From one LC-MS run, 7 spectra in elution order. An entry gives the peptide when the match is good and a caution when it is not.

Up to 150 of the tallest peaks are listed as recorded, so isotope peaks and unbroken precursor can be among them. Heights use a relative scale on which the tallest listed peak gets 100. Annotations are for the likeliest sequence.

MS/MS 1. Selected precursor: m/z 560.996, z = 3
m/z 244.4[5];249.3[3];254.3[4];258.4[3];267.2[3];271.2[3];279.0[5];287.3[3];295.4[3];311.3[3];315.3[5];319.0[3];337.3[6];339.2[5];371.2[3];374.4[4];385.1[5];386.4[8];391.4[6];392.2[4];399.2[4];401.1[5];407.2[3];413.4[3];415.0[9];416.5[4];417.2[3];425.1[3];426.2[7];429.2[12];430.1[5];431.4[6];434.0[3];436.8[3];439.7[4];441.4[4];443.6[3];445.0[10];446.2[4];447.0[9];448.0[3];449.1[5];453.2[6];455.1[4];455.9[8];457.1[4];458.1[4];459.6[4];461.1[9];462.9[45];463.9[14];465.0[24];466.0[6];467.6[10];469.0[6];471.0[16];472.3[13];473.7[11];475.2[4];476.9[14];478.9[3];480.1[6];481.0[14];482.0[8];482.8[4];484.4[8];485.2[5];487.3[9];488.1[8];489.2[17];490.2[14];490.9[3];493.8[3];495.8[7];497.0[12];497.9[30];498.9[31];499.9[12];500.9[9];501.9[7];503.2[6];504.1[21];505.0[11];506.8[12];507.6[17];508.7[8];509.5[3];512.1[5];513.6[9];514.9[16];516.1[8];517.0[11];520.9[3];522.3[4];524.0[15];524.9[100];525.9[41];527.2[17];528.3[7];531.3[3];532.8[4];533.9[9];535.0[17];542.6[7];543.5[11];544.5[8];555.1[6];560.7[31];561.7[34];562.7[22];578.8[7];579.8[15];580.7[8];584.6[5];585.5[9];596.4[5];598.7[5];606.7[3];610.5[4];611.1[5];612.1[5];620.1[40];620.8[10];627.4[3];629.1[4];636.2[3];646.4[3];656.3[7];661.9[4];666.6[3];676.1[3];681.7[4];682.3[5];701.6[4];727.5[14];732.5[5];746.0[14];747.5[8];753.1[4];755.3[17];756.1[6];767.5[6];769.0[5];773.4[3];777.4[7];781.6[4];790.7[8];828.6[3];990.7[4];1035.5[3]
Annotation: 585.5 = y6 | 656.3 = y7 +A | 727.5 = y8 +A | 415.0 = y9 2+ +T | 507.6 = y10 2+ +K[+57.0215] | 620.1 = y13 2+ +PAG | 755.3 = y16 2+ +AAK | 790.7 = y17 2+ +A | 513.6 = b11 2+
Hits:
* TAAAKPAGK[+57.0215]TAAAKPAAK	0.60
* TAAAK[+57.0215]PAGKTAAAKPAAK	0.10
* another sequence or form	0.30
The doubt is over which residue is modified.
Observed mass: 1679.966 Da

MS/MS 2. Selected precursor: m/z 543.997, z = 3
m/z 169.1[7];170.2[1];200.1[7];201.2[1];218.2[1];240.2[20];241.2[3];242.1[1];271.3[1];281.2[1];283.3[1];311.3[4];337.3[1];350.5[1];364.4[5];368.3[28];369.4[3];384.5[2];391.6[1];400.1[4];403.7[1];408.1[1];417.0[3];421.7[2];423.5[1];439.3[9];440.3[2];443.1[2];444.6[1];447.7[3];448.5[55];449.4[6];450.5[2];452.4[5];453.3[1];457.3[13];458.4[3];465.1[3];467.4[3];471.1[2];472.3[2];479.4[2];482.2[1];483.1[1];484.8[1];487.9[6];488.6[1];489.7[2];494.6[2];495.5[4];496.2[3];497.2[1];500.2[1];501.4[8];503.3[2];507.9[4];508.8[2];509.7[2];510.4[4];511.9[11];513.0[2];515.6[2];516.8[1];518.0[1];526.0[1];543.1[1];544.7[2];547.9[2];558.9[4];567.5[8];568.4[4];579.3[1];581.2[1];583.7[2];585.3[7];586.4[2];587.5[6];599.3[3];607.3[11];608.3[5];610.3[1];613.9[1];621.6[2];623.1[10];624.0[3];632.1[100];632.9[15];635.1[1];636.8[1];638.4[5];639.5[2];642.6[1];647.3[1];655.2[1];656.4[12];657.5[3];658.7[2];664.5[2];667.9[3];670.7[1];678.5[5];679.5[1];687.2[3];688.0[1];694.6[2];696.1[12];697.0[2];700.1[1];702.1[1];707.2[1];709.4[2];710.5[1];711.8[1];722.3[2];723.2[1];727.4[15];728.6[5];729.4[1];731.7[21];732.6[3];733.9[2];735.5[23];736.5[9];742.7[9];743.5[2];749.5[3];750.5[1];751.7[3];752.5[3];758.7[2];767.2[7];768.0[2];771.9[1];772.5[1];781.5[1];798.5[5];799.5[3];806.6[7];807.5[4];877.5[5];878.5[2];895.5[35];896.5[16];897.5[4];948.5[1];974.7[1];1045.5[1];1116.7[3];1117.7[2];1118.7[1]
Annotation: 457.3 = y5 | 585.3 = y6 +K | 656.4 = y7 +A | 727.4 = y8 +A | 798.5 = y9 +A | 895.5 = y10 +P | 448.5 = y10 2+ | 632.1 = y14 2+ | 696.1 = y15 2+ +K | 731.7 = y16 2+ +A | 511.9 = y17 3+ +A | 169.1 = b2 +PA | 240.2 = b3 +A | 607.3 = b7 | 735.5 = b8 +K | 452.4 = b10 2+ +PA | 587.5 = b13 2+ +AAK | 742.7 = b17 2+ | 200.1 = y2-H2O | 638.4 = y7-H2O | 709.4 = y8-H2O | 368.3 = b8 2+ or b4 | 439.3 = y5-H2O or y10-H2O 2+ | 458.4 = y5 13C | 586.4 = y6 13C | 608.3 = b7 13C | 639.5 = y7-H2O 13C | 657.5 = y7 13C | 710.5 = y8-H2O 13C | 728.6 = y8 13C | 736.5 = b8 13C | 799.5 = y9 13C | 896.5 = y10 13C
Hits:
* PAAKPAAKPAAAKPAAAK	0.99
Matched intensity: 63%
Observed mass: 1628.969 Da

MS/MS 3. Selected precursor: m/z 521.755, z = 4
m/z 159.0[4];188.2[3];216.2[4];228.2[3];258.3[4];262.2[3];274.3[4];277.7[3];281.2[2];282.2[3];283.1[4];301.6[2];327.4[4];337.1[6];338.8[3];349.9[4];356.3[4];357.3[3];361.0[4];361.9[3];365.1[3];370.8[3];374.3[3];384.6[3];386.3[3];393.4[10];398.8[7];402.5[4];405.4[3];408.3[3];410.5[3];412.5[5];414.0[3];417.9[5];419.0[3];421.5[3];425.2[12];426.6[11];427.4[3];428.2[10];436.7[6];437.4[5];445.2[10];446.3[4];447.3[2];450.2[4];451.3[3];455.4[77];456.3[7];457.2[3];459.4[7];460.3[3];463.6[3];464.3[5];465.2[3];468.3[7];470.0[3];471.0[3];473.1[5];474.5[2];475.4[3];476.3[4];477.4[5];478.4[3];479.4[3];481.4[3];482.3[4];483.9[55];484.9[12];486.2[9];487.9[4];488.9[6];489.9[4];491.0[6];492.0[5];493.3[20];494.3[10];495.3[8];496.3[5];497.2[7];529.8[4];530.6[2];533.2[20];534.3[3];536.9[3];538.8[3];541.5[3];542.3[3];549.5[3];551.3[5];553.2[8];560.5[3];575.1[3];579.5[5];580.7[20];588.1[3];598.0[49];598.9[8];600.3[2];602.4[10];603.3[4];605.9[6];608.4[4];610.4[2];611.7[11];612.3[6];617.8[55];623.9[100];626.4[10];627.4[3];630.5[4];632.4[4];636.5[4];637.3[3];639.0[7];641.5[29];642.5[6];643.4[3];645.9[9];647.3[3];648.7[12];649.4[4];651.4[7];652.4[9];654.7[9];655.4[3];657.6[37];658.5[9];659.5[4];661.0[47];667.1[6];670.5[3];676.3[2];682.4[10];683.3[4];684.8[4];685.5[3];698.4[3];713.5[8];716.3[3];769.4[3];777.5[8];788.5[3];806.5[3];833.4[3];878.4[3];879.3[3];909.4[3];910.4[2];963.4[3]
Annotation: no assignments
Hits: not identified
Observed mass: 2082.991 Da

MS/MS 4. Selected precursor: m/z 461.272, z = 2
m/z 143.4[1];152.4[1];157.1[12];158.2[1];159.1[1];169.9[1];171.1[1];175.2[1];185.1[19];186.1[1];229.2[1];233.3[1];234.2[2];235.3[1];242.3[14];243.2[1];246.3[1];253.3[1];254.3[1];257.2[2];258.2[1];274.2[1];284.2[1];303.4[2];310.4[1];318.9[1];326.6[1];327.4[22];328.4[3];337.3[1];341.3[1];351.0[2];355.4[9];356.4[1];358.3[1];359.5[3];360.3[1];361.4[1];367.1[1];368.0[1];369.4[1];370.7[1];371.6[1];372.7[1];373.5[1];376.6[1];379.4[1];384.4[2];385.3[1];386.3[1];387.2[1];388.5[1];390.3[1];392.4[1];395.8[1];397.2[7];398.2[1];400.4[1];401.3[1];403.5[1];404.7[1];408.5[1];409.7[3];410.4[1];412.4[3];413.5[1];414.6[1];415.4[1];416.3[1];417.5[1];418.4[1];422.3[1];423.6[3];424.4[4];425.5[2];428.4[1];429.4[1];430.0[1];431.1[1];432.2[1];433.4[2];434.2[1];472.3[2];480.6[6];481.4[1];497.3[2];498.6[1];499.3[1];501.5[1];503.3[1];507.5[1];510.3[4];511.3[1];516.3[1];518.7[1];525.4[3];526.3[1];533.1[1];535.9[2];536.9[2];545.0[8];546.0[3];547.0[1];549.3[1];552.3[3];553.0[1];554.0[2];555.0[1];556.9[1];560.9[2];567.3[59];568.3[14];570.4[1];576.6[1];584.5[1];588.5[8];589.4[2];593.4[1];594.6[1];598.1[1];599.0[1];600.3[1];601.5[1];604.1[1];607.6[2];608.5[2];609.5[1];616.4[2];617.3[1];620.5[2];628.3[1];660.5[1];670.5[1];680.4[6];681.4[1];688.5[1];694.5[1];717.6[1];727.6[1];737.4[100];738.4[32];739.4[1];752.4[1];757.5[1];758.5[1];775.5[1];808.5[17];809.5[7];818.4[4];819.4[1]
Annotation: 397.2 = y3 +YSK | 510.3 = y4 +I | 567.3 = y5 +G | 680.4 = y6 +L | 737.4 = y7 +G | 808.5 = y8 +A | 185.1 = b2 +LA | 242.3 = b3 +G | 355.4 = b4 +L | 412.4 = b5 +G | 525.4 = b6 +I | 157.1 = a2 | 356.4 = b4 13C | 398.2 = y3 13C | 413.5 = b5 13C | 511.3 = y4 13C | 526.3 = b6 13C | 568.3 = y5 13C | 681.4 = y6 13C | 738.4 = y7 13C | 809.5 = y8 13C
Hits:
* LAGLGIYSK	0.99
Matched intensity: 63%
Observed mass: 920.529 Da

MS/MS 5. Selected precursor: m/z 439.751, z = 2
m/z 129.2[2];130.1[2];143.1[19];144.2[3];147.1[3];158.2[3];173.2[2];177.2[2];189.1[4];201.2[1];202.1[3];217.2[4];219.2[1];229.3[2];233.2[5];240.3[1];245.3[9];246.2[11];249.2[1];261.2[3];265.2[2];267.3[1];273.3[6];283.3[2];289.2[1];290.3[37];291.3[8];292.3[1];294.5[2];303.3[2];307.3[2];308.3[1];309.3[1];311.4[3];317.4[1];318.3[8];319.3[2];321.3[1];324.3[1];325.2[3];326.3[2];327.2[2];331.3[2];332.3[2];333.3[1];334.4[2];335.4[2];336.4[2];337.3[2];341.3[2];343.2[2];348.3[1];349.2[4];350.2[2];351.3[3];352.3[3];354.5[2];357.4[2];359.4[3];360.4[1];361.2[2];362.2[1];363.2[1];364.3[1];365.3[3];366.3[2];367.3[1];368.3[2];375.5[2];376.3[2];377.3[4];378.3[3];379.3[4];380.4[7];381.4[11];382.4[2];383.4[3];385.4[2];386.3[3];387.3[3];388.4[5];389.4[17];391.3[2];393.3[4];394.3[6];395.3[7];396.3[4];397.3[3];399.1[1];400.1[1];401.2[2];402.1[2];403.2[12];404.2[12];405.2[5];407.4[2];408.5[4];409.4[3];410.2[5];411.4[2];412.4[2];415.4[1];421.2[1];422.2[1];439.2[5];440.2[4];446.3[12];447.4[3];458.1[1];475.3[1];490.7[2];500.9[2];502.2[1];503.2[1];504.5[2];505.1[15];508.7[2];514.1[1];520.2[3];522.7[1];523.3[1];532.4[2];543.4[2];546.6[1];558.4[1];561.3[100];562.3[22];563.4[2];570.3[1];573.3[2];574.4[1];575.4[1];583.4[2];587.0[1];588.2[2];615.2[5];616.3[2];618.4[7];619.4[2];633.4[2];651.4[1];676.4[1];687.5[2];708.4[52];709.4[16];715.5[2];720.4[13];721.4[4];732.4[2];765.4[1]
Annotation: 147.1 = y1 +K | 246.2 = y2 +V | 359.4 = y3 +L | 446.3 = y4 +S | 561.3 = y5 +D | 708.4 = y6 +F | 318.3 = b2 +[+57.0215]-LF | 520.2 = b4 +DS | 143.1 = a1 | 290.3 = a2 | 447.4 = y4 13C | 562.3 = y5 13C | 709.4 = y6 13C
Hits:
* [+57.0215]-LFDSLVK	0.40
* another sequence or form	0.60
Observed mass: 877.487 Da

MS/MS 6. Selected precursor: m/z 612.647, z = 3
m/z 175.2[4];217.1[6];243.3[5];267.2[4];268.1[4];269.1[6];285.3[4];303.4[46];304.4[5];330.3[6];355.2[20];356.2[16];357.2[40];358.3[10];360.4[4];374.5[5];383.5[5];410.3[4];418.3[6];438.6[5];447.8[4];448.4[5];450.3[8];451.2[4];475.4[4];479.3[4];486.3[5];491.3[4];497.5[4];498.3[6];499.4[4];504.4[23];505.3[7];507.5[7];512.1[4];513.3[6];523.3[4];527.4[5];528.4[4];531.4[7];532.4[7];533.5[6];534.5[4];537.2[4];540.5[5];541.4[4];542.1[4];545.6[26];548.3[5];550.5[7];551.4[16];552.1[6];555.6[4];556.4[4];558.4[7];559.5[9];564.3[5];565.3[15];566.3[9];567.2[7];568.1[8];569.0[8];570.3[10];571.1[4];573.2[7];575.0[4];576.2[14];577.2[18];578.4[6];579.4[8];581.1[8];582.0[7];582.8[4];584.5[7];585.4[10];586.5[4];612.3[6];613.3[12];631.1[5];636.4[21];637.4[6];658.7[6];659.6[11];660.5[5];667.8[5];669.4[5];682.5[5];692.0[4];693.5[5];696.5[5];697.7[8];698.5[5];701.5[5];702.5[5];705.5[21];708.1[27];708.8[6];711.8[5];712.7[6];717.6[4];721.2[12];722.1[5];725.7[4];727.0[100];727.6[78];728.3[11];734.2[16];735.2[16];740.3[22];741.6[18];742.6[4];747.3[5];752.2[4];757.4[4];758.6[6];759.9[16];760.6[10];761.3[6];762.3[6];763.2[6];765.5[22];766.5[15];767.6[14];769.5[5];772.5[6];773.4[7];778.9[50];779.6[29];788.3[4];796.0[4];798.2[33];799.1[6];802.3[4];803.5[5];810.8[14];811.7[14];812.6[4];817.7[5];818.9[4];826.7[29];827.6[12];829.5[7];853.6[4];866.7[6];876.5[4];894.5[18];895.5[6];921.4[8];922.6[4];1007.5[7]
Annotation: 175.2 = y1 +R | 303.4 = y2 +K | 418.3 = y3 +D | 565.3 = y4 +F | 636.4 = y5 +A | 765.5 = y6 +E | 894.5 = y7 +E | 1007.5 = y8 +L | 504.4 = y8 2+ | 569.0 = y9 2+ +E | 705.5 = y11 2+ +WS | 798.2 = y12 2+ +K[+57.0215] | 826.7 = y13 2+ +G | 829.5 = b7 | 637.4 = y5 13C | 895.5 = y7 13C
Hits:
* ALGK[+57.0215]WSELEEAFDKR	0.45
* [+57.0215]-ALGKWSELEEAFDKR	0.20
* ALGKWSE[+57.0215]LEEAFDKR	0.05
* another sequence or form	0.30
The doubt is over which residue is modified.
Observed mass: 1834.919 Da

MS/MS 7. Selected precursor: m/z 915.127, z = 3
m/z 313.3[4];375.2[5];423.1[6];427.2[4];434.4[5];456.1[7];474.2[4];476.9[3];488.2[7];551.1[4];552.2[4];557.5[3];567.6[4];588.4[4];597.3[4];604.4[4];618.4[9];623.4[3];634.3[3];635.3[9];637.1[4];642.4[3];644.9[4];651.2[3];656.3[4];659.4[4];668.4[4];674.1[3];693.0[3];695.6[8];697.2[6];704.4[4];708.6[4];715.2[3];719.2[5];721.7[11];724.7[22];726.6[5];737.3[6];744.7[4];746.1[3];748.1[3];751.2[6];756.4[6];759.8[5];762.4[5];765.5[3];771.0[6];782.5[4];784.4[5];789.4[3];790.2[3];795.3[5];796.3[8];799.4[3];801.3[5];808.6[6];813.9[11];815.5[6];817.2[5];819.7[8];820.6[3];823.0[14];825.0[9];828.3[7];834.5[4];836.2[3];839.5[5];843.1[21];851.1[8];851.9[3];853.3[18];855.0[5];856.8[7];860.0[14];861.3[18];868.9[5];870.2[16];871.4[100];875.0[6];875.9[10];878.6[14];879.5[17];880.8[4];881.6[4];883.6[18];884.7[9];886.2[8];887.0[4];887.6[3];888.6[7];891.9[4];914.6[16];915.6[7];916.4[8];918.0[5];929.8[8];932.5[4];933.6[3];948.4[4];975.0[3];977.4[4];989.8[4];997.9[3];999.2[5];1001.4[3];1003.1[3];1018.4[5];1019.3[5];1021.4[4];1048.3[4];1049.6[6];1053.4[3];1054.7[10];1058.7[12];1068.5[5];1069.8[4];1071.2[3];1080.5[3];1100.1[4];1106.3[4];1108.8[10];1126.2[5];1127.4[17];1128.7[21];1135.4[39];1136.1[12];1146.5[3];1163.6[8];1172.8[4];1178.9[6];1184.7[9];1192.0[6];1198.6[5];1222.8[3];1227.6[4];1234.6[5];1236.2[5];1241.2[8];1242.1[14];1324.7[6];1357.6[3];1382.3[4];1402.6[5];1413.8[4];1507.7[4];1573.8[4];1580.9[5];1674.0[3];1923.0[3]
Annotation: 488.2 = y4 | 635.3 = y5 +F | 1163.6 = y10 | 1234.6 = y11 +A | 825.0 = y15 2+ | 1135.4 = y21 2+ | 474.2 = b5 | 1580.9 = b16 | 1128.7 = b22 2+ | 1242.1 = b24 2+ +LI
Hits:
* DSTGLPN[+0.9840]QLPAVMLAADNNANFLISR	0.20
* DSTGLPNQLPAVMLAADNN[+0.9840]ANFLISR	0.15
* DSTGLPNQLPAVMLAADN[+0.9840]NANFLISR	0.10
* DSTGLPNQ[+0.9840]LPAVMLAADNNANFLISR	0.10
* another sequence or form	0.45
The doubt is over which residue is modified.
Observed mass: 2742.359 Da

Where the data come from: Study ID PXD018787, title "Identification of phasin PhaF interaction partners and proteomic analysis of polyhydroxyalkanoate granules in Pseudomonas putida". The sample was sourced from Pseudomonas putida KT2440. Pull-down eluates or isolated PHA granules run briefly on SDS-PAGE, two gel slices trypsin-digested; nanoLC on Acclaim PepMap C18 (110 min gradient), LTQ-Orbitrap Velos positive mode, top-15 CID. Recorded for this sample: strain: KT2440; material: soluble cell lysate, Ni-Sepharose eluate; treatment: His6-PhaF bait pull-down; medium: M63 nitrogen-limited minimal medium with 15 mM sodium octanoate; time: 24 hours; extract: Ni-Sepharose affinity elution. enzyme=trypsin. The mass spectrometer used was LTQ Orbitrap Velos, with CID as the fragmentation method. Fragment masses are of low resolution, good to about 0.5 m/z.